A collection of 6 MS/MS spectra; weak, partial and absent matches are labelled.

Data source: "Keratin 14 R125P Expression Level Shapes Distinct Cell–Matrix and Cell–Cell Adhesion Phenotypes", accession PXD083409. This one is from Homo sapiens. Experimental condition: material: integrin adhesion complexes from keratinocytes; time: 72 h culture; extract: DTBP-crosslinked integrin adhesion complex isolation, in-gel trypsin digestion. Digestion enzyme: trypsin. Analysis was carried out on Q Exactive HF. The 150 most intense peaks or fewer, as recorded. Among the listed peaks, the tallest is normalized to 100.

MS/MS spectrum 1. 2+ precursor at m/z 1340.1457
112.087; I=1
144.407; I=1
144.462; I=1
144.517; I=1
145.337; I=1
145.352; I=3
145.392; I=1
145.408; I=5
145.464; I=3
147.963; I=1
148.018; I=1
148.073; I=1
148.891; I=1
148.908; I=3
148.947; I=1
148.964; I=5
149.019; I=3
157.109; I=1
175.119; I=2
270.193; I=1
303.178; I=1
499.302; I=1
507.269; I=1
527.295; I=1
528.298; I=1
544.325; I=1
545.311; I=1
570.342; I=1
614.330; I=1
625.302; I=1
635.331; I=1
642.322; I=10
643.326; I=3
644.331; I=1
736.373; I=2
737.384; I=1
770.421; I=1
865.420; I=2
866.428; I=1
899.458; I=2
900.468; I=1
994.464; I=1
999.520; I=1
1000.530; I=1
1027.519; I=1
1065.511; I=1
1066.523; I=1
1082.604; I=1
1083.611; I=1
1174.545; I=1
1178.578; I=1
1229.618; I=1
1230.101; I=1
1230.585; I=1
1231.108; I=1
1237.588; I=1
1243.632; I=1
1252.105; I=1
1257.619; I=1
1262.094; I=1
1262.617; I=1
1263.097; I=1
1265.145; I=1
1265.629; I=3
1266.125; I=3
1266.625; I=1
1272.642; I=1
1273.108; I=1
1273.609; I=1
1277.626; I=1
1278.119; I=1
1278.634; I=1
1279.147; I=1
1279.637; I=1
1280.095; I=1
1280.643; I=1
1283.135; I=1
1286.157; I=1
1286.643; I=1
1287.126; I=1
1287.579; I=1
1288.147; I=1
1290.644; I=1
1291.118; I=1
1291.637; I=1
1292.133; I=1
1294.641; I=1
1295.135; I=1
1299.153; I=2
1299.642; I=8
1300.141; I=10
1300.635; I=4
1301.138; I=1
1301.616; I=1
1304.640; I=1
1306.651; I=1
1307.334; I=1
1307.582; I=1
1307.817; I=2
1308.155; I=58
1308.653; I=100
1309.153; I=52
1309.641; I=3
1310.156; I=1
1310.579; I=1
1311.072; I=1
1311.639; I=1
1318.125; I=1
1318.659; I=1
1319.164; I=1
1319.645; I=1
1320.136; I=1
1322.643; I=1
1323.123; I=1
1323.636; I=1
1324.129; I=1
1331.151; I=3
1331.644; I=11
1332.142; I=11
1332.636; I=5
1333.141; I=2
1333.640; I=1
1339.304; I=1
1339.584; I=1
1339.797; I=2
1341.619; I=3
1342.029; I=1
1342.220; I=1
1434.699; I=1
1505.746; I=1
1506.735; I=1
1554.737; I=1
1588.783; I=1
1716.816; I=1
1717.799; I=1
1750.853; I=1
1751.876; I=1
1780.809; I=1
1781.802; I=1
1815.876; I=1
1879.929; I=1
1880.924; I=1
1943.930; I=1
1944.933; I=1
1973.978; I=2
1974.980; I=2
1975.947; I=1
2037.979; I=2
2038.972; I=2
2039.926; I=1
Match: RLQEDKEQM[Oxidation]AQQLAEETQGFQR [probable]
Calculated mass: 2678.2718 Da | Matched intensity: 73% | Bonds covered: 19 of 21 | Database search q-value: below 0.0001 | Species: Homo sapiens | Measured neutral mass: 2678.277 Da | Order not shown by the fragments: Q3-E4, G19-F20
Ions assigned:
immonium R-NH3	112.087
y1-H2O+	157.109
y1+	175.119
b2+	270.193
y2+	303.178
a4+	499.302
y4+	507.269
b4+	527.295
b4+ M+1	528.298
a5+	614.330
b5-NH3+	625.302
y5+	635.331
b5+	642.322
b5+ M+1	643.326
b5+ M+2	644.331
y6+	736.373
b6+	770.421
y7+	865.420
y7+ M+1	866.428
b7+	899.458
b7+ M+1	900.468
y8+	994.464
a8+	999.520
a8+ M+1	1000.530
b8+	1027.519
y9+	1065.511
y9+ M+1	1066.523
b9+	1174.545
y10+	1178.578
y21-CH4SO++	1230.101
y21++	1262.094
y11+	1306.651
precursor-CH4SO++	1308.155
precursor-CH4SO++ M+1	1308.653
precursor-CH4SO++ M+2	1309.153
precursor-H2O++	1331.151
precursor-NH3++	1331.644
precursor-NH3++ M+1	1332.142
precursor-NH3++ M+2	1332.636
precursor-NH3++ M+3	1333.141
y12+	1434.699
y13+	1505.746
y14-CH4SO+	1588.783
y15+	1780.809
y15+ M+1	1781.802
b16-CH4SO+	1879.929
b16-CH4SO+ M+1	1880.924
b16+	1943.930
b16+ M+1	1944.933
y17-CH4SO+	1973.978
y17-CH4SO+ M+1	1974.980
y17+	2037.979
y17+ M+1	2038.972

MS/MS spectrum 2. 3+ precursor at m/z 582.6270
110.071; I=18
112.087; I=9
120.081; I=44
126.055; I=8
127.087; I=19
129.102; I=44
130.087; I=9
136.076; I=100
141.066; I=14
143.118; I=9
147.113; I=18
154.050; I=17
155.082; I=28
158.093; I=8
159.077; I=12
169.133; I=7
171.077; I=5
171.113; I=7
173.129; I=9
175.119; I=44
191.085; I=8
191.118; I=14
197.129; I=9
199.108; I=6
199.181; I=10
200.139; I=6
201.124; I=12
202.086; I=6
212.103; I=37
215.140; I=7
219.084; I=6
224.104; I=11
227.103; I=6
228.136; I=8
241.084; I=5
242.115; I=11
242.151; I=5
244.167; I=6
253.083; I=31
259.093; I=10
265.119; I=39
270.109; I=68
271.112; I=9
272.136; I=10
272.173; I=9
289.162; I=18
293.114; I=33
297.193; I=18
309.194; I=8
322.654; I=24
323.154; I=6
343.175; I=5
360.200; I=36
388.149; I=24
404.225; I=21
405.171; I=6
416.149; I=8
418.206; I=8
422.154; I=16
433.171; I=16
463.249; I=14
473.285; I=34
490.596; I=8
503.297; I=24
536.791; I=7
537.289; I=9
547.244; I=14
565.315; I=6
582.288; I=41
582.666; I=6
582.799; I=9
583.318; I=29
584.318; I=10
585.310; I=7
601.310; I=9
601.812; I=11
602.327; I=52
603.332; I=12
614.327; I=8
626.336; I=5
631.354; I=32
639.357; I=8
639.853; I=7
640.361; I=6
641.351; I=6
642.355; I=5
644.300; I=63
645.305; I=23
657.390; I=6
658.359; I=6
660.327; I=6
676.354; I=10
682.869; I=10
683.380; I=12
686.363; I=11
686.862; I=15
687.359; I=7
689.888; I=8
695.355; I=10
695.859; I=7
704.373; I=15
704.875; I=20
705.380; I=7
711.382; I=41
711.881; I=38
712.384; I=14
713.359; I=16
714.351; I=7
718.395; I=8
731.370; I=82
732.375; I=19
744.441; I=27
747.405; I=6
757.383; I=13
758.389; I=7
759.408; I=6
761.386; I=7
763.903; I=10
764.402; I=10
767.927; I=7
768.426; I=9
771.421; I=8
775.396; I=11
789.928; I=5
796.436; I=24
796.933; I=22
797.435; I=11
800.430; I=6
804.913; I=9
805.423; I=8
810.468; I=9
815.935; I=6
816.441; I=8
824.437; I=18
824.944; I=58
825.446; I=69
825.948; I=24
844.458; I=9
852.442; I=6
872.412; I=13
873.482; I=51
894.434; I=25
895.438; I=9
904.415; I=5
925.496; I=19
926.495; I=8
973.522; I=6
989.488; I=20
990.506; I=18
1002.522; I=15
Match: M[Oxidation]AFRPGVVDLPEENR [confident]
Calculated mass: 1744.8567 Da | Matched intensity: 18% | Bonds covered: 8 of 14 | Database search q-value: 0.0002 | Species: Homo sapiens | Measured neutral mass: 1744.859 Da | Order not shown by the fragments: M1-V7
Ions assigned:
immonium R-NH3	112.087
immonium F	120.081
b2-CH4SO+	155.082
y1-NH3+	158.093
y1+	175.119
a2+	191.085
y4-H2O++	265.119
y2-NH3+	272.136
y2+	289.162
y5++	322.654
y5++ M+1	323.154
y3+	418.206
y4+	547.244
y5+	644.300
y5+ M+1	645.305
y6+	757.383
y6+ M+1	758.389
b7+	775.396
b8-CH4SO+	810.468
y7+	872.412
b9-CH4SO+	925.496
b9-CH4SO+ M+1	926.495
b9+	989.488

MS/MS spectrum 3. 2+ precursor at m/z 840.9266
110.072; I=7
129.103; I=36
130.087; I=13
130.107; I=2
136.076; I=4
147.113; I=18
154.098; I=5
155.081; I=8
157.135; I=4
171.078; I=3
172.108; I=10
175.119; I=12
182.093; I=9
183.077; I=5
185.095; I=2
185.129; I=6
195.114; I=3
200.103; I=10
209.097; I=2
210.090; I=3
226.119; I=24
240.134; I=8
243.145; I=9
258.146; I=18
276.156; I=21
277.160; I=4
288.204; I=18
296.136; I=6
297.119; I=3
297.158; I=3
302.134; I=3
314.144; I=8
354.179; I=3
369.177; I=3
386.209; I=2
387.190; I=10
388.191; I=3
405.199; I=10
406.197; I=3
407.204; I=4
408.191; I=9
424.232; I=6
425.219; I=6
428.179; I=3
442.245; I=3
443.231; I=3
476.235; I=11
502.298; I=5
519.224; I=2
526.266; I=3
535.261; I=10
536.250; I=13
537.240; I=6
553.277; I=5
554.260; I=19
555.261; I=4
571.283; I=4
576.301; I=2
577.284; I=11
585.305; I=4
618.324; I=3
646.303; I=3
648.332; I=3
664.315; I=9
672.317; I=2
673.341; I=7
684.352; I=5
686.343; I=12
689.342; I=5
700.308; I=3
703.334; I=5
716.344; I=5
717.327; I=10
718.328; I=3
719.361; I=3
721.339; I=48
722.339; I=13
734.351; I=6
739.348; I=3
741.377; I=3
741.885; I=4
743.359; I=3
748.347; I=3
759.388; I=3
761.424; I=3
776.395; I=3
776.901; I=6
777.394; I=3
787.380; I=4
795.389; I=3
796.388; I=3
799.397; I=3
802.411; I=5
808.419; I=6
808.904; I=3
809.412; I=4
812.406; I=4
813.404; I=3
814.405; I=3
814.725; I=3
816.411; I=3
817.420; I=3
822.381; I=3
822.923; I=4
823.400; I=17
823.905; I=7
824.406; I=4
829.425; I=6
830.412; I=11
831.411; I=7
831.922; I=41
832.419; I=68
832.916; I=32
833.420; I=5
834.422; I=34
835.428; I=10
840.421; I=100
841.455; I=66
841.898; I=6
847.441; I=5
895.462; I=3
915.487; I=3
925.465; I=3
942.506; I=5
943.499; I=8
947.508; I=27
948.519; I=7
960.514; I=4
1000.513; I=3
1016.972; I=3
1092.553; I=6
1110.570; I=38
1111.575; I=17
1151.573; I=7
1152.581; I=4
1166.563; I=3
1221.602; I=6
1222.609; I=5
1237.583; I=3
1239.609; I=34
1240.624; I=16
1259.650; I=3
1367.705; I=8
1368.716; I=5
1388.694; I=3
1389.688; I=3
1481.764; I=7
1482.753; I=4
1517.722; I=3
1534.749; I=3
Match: QANKEYLLGSTAEEK [confident]
Calculated mass: 1679.8366 Da | Matched intensity: 60% | Bonds covered: 14 of 14 | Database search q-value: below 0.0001 | Species: Homo sapiens | Measured neutral mass: 1679.839 Da | Order not shown by the fragments: none
Ions assigned:
y1-H2O+	129.103
y1-NH3+	130.087
y1-H2O+ M+1	130.107
immonium Y	136.076
y1+	147.113
a2+	172.108
b2-H2O+	182.093
b2-NH3+	183.077
b2+	200.103
internal-NK	243.145
y2-H2O+	258.146
y2+	276.156
y2+ M+1	277.160
b3-H2O+	296.136
b3-NH3+	297.119
internal-TAE	302.134
b3+	314.144
y3-H2O+	387.190
internal-EYL-H2O	388.191
y3+	405.199
internal-EYL	406.197
b4-H2O+	424.232
b4-NH3+	425.219
b4+	442.245
y4+	476.235
b5-H2O+	553.277
b5-NH3+	554.260
b5-NH3+ M+1	555.261
b5+	571.283
y5+	577.284
y6-H2O+	646.303
y6+	664.315
y12++	684.352
y7-H2O+	703.334
b6-H2O+	716.344
b6-NH3+	717.327
b6-NH3+ M+1	718.328
y7+	721.339
y7+ M+1	722.339
b6+	734.351
y13++	741.377
y13++ M+1	741.885
y14++	776.901
y8-H2O+	816.411
y8-H2O+ M+1	817.420
b7-H2O+	829.425
b7-NH3+	830.412
b7-NH3+ M+1	831.411
precursor-H2O++	831.922
precursor-NH3++	832.419
precursor-NH3++ M+1	832.916
precursor-NH3++ M+2	833.420
y8+	834.422
y8+ M+1	835.428
b7+	847.441
b8-H2O+	942.506
b8-NH3+	943.499
y9+	947.508
y9+ M+1	948.519
b8+	960.514
b9-NH3+	1000.513
y10-H2O+	1092.553
y10+	1110.570
y10+ M+1	1111.575
y11-H2O+	1221.602
y11-H2O+ M+1	1222.609
y11+	1239.609
y12+	1367.705
y12+ M+1	1368.716
y13+	1481.764
b14-NH3+	1517.722
b14+	1534.749

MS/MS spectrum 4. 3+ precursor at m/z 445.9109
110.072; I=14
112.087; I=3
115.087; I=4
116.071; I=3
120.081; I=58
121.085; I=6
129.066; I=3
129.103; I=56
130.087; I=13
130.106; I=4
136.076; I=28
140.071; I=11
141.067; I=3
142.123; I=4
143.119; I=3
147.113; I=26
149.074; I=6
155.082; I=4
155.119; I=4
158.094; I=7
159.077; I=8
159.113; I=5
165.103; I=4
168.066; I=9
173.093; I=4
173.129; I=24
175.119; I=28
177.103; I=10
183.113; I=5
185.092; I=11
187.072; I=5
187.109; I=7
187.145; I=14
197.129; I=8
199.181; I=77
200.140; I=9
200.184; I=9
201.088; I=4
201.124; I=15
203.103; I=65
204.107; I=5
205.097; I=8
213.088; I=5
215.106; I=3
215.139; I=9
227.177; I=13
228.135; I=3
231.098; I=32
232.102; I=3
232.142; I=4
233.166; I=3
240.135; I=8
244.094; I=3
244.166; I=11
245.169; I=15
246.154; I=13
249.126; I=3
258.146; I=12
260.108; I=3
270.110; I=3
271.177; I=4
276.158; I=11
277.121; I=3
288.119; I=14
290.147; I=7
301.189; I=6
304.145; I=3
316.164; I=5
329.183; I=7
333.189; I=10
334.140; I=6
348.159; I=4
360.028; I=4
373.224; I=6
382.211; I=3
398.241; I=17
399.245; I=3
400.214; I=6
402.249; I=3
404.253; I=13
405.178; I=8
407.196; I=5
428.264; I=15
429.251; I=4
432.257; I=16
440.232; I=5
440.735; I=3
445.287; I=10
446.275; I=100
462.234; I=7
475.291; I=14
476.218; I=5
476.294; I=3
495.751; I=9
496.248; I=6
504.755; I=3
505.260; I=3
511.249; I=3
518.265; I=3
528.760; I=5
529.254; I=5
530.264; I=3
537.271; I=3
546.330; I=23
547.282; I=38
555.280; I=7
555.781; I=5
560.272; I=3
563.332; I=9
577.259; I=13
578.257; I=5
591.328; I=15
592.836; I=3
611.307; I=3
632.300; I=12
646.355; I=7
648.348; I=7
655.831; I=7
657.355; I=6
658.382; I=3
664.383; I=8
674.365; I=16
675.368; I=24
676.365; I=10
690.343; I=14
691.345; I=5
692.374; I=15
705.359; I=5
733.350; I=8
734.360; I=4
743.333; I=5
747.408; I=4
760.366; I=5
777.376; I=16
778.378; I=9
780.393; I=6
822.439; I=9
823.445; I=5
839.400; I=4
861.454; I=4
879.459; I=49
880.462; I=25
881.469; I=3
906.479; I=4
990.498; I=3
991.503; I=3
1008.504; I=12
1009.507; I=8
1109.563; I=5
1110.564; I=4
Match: IITEGFEAAKEK [confident]
Calculated mass: 1334.7082 Da | Matched intensity: 37% | Bonds covered: 10 of 11 | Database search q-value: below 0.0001 | Species: Homo sapiens | Measured neutral mass: 1334.711 Da | Order not shown by the fragments: none
Ions assigned:
immonium F	120.081
immonium F M+1	121.085
y1-H2O+	129.103
y1-NH3+	130.087
y1-H2O+ M+1	130.106
y1+	147.113
a2+	199.181
a2+ M+1	200.184
b2+	227.177
y2-H2O+	258.146
internal-TEG-H2O	270.110
internal-AAK	271.177
y2+	276.158
internal-TEG	288.119
y6-H2O++	329.183
internal-EGF	334.140
internal-FEA	348.159
y3+	404.253
internal-GFEA	405.178
y8++	440.232
y8++ M+1	440.735
y4+	475.291
y4+ M+1	476.294
y9-H2O++	495.751
y9++	504.755
y9++ M+1	505.260
y5+	546.330
y10++	555.280
y10++ M+1	555.781
y6-H2O+	657.355
y6+	675.368
y7+	822.439
y7+ M+1	823.445
y8-H2O+	861.454
y8+	879.459
y8+ M+1	880.462
y8+ M+2	881.469
y9-H2O+	990.498
y9-H2O+ M+1	991.503
y9+	1008.504
y9+ M+1	1009.507
y10+	1109.563
y10+ M+1	1110.564

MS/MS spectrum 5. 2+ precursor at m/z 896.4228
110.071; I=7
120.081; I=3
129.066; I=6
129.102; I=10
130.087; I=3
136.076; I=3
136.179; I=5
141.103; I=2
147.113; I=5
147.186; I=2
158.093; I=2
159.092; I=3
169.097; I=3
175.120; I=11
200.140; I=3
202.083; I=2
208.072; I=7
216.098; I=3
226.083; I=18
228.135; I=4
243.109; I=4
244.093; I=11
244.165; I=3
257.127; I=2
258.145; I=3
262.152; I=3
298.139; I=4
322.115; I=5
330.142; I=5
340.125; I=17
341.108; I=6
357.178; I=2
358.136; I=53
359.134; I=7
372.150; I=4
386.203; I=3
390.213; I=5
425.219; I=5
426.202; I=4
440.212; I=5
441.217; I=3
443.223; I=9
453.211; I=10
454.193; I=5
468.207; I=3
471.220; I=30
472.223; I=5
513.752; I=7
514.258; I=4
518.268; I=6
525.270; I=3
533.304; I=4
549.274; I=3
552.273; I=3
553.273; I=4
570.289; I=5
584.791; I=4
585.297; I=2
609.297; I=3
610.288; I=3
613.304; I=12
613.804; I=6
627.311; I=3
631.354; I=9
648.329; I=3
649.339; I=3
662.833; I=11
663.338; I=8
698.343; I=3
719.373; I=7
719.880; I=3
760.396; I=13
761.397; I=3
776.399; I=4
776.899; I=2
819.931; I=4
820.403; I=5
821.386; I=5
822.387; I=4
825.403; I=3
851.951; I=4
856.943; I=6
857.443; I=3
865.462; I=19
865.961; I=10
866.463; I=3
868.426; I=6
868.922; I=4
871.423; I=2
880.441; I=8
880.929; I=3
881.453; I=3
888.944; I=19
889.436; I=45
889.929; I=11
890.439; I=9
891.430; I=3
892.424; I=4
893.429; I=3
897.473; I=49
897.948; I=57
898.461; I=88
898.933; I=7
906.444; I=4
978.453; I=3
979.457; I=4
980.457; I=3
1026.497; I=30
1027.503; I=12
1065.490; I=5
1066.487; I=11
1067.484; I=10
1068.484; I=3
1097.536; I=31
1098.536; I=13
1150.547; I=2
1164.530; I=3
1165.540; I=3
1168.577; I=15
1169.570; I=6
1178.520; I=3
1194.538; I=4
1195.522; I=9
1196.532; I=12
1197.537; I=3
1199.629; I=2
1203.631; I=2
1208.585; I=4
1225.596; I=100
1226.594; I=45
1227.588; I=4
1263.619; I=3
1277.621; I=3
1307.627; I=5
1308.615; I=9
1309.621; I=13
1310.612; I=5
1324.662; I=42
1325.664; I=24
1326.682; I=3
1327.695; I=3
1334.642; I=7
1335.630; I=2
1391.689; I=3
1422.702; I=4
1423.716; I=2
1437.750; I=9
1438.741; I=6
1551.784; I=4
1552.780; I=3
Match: AGNELLESSAGDDASSLR [probable]
Calculated mass: 1790.8282 Da | Matched intensity: 6% | Bonds covered: 11 of 17 | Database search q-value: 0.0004 | Species: Homo sapiens | Measured neutral mass: 1790.831 Da | Order not shown by the fragments: A1-G2, A10-D12, A14-L17
Ions assigned:
b2+	129.066
y1-NH3+	158.093
y1+	175.120
b3-NH3+	226.083
b3+	243.109
b4+	372.150
b5-NH3+	468.207
y5+	533.304
y6+	648.329
y9+	891.430
y10+	978.453
y11+	1065.490
y12+	1194.538
y13+	1307.627

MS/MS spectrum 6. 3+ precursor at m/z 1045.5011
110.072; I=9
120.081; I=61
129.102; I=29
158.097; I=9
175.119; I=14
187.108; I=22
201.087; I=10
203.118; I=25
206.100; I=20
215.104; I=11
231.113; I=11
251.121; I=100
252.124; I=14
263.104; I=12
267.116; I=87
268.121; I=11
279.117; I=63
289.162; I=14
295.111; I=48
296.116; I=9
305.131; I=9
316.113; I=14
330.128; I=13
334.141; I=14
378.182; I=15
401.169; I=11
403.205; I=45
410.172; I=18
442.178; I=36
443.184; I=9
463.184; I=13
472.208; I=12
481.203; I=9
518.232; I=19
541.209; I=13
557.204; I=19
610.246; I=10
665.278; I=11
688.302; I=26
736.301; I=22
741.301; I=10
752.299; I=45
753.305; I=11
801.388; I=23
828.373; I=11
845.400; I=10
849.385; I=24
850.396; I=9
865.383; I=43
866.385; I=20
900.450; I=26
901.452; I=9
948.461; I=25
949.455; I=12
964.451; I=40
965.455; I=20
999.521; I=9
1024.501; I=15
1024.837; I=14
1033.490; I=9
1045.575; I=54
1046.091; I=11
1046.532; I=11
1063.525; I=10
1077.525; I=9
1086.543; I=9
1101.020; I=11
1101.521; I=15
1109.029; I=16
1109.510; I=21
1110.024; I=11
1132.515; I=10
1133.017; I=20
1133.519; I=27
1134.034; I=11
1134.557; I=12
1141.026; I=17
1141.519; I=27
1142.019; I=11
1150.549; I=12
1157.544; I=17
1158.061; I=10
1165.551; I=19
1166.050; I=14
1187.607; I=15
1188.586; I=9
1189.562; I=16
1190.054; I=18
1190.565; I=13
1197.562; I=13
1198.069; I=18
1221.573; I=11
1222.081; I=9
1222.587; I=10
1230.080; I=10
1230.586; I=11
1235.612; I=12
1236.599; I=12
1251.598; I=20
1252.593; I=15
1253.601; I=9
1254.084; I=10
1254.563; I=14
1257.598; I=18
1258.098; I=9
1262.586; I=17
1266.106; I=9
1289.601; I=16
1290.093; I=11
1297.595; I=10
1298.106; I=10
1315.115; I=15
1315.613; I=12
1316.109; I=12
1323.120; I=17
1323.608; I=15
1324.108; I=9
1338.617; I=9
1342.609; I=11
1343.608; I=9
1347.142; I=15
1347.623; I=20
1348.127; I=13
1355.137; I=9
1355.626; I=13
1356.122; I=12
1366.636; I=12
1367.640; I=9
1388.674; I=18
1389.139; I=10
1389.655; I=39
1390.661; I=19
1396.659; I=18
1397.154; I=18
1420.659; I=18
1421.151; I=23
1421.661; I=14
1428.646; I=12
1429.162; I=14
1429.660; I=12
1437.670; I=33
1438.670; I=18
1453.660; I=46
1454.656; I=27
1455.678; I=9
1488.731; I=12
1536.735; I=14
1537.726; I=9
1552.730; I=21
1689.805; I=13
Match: DVDAAYM[Oxidation]NKVELEAKVDALM[Oxidation]DEINFMK [possible]; or DVDAAYM[Oxidation]NKVELEAKVDALMDEINFM[Oxidation]K [unlikely]
Localization is not certain.
Measured neutral mass: 3133.481 Da
Ions assigned (first sequence):
immonium F	120.081
y1-H2O+	129.102
a2+	187.108
b2+	215.104
b3+	330.128
b4+	401.169
b5+	472.208
y11+	1342.609
y11+ M+1	1343.608
b12-H2O+	1347.623
b25-NH3++	1420.659
b25-NH3++ M+1	1421.151
b25-NH3++ M+2	1421.661